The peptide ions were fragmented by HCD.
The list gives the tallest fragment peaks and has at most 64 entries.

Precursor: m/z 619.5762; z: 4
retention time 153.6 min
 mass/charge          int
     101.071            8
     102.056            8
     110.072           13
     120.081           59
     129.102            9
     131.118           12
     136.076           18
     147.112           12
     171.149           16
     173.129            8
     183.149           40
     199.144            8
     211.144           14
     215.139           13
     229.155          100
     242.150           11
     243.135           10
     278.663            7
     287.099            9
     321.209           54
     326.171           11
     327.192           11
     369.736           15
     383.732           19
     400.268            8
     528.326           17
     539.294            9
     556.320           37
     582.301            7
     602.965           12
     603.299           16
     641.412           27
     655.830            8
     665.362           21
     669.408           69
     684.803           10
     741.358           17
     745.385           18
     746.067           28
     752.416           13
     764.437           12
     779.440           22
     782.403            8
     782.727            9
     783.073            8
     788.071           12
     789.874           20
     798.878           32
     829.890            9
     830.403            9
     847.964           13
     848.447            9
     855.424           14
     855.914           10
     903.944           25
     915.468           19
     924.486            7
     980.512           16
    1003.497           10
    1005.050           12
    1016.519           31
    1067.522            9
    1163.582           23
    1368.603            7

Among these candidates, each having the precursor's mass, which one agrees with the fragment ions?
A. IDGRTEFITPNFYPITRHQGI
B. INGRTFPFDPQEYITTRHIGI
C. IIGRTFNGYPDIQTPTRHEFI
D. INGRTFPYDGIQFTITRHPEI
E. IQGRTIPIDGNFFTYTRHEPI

Choose E, IQGRTIPIDGNFFTYTRHEPI.

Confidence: secure, 99%
Fragment assignments:
229.155	y2 +PI
915.468	y7
1016.519	y8 +T
1163.582	y9 +F
582.301	y9 2+
655.830	y10 2+ +F
741.358	y12 2+ +GN
798.878	y13 2+ +D
855.424	y14 2+ +I
903.944	y15 2+ +P
602.965	y15 3+
745.385	y19 3+
788.071	y20 3+ +Q
242.150	b2 +IQ
556.320	b5 +GRT
278.663	b5 2+
669.408	b6 +I
383.732	b7 2+ +P
211.144	y2-H2O
789.874	y13-H2O 2+
539.294	b5-NH3
528.326	a5
641.412	a6
215.139	int TI
287.099	int DGN
326.171	int PID
101.071	Imm-Q
102.056	Imm-E
110.072	Imm-H
120.081	Imm-F
136.076	Imm-Y
603.299	y15 3+ isotope